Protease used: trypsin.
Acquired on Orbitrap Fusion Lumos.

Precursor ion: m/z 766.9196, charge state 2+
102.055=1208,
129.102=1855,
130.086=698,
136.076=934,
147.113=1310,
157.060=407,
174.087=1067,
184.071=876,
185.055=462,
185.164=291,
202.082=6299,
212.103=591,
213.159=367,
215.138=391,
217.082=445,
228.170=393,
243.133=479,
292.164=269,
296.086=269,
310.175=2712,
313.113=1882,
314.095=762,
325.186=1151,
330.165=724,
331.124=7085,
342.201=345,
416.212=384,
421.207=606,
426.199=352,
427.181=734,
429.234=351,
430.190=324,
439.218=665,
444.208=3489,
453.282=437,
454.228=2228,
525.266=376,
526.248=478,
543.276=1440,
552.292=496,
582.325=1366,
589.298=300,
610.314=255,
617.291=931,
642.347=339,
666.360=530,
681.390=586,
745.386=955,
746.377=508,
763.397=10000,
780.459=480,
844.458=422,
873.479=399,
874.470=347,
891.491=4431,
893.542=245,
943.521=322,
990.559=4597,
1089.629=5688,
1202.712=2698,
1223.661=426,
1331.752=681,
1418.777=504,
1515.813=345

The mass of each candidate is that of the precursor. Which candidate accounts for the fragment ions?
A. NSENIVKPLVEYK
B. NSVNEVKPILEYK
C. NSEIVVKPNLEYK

Answer: C

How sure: 0.99
Assigned peaks: y1 147.11, y2 310.18, y3 439.22, y6 763.40, y7 891.49, y8 990.56, y9 1089.63, y10 1202.71, y11 1331.75, y12 1418.78, b2 202.08, b3 331.12, b4 444.21, b5 543.28, b6 642.35, b11 1223.66, y1-18 129.10, y1-17 130.09, y2-18 292.16, y3-18 421.21, y6-18 745.39, y6-17 746.38, y7-18 873.48, y7-17 874.47, b2-18 184.07, b2-17 185.06, b3-18 313.11, b3-17 314.10, b4-18 426.20, b4-17 427.18, b5-18 525.27, b5-17 526.25, a2 174.09, a4 416.21, internal IV-28 185.16, internal PN 212.10, internal IV 213.16, internal EI-28 215.14, internal SE 217.08, internal VK 228.17, internal EI 243.13, internal PNL 325.19, internal SEI 330.17, internal EIV 342.20, internal SEIV 429.23, internal KPNL 453.28, internal PNLE 454.23, internal PNLEY 617.29, immonium E 102.06, immonium Y 136.08